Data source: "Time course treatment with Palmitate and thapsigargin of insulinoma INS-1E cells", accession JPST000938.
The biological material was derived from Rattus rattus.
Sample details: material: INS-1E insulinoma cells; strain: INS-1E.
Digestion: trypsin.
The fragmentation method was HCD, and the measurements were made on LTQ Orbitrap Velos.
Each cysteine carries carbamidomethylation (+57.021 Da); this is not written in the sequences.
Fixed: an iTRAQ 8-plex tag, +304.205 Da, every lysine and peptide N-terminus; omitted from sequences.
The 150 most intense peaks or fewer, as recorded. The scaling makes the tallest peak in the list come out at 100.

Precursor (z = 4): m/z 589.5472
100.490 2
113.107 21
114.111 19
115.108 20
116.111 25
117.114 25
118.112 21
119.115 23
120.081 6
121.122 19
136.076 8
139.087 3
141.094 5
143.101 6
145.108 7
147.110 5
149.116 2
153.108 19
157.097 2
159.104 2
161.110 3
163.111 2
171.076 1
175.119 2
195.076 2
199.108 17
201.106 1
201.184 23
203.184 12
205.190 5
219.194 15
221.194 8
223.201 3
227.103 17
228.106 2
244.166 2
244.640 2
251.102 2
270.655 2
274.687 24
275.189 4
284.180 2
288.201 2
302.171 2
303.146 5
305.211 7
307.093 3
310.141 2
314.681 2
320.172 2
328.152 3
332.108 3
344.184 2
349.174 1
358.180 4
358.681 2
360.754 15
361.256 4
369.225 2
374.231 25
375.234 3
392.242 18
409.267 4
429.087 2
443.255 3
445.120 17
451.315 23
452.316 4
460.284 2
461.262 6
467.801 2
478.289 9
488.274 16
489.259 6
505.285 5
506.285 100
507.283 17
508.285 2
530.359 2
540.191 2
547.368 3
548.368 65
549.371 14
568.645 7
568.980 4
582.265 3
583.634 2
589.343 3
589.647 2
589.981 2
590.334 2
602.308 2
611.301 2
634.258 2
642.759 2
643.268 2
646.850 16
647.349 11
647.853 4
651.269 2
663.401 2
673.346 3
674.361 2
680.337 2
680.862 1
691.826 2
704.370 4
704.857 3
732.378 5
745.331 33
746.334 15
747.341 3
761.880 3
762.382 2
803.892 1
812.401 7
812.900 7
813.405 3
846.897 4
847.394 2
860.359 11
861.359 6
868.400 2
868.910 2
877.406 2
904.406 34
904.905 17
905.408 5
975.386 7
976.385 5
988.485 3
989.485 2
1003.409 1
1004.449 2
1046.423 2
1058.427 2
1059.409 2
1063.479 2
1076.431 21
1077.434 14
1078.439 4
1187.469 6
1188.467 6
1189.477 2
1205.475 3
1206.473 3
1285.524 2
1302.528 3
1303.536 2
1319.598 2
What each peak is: y1 451.32, y2 548.37, y2²⁺ 274.69, y3 663.40, y7²⁺ 646.85, y8²⁺ 704.37, y9²⁺ 761.88, y10²⁺ 812.40, b1 392.24, b2 506.29, b4 732.38, b7 1063.48, b9²⁺ 691.83, b11²⁺ 846.90, b12²⁺ 904.41, y2-H2O 530.36, y10-NH3²⁺ 803.89, y11-NH3²⁺ 868.40, b2-H2O 488.27, b2-NH3 489.26, a2 478.29, int PE-CO 199.11, int PE 227.10, int PET-H2O 310.14, int YR 320.17, int PET 328.15, int TDD 332.11, int RYFD 582.27, imm(Y) 136.08, cleaved tag 305.21, reporter ion 113.11, reporter ion 114.11, reporter ion 115.11, reporter ion 116.11, reporter ion 117.11, reporter ion 118.11, reporter ion 119.12, reporter ion 121.12, int PE M+1 228.11, y2²⁺ M+1 275.19, y1 M+1 452.32, b2 M+1 507.28, b2 M+2 508.29, y2 M+1 549.37, y7²⁺ M+1 647.35, y7²⁺ M+2 647.85, y9²⁺ M+1 762.38, y10²⁺ M+1 812.90, y10²⁺ M+2 813.41, b11²⁺ M+1 847.39, y11-NH3²⁺ M+1 868.91, b12²⁺ M+1 904.91, b12²⁺ M+2 905.41
Peptide call: SNPETDDYRYFDPK
Match probability: 0.99
PTMs: only the fixed ones; Calculated mass: 2354.1640 Da; Precursor error: -1.8 ppm; Matched intensity: 59%; Cleavages seen: 10 of 13; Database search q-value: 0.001; Measured neutral mass: 2354.160 Da; Order taken from the database: P3-E4, Y8-R9, Y10-F11